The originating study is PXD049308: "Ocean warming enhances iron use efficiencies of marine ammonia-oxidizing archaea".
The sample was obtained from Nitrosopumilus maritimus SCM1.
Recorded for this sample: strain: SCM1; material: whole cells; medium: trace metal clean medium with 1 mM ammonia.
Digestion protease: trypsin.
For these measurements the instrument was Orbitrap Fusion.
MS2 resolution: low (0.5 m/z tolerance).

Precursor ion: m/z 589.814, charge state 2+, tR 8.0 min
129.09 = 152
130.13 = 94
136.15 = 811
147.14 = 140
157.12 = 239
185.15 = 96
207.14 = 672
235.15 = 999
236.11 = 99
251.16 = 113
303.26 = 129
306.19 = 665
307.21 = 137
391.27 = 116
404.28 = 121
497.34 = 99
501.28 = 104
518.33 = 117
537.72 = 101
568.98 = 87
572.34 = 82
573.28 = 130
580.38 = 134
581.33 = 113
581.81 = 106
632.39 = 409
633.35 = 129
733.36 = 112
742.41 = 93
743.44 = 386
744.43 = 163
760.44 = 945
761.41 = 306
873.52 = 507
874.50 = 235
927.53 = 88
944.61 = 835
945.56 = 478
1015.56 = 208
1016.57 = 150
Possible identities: {"YAAIQNNTGVK": "almost certain, 99%"}
PTMs: none | Molecular formula: C51H83N15O17 | Calculated monoisotopic mass: 1177.6091 Da | Cleavages seen: 9 of 10 | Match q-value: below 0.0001 | Protein match: Uncharacterized protein (Nmar_0429, A9A5C6) | Position in protein: 19-29
Ions assigned: 147.14 (y1 +K), 303.26 (y3 +GV), 404.28 (y4 +T), 518.33 (y5 +N), 632.39 (y6 +N), 760.44 (y7 +Q), 873.52 (y8 +I), 944.61 (y9 +A), 1015.56 (y10 +A), 235.15 (b2 +YA), 306.19 (b3 +A), 129.09 (y1-H2O), 501.28 (y5-NH3), 742.41 (y7-H2O), 743.44 (y7-NH3), 927.53 (y9-NH3), 207.14 (a2), 391.27 (a4), 633.35 (y6 13C), 744.43 (y7-NH3 13C), 761.41 (y7 13C), 874.50 (y8 13C), 945.56 (y9 13C), 1016.57 (y10 13C)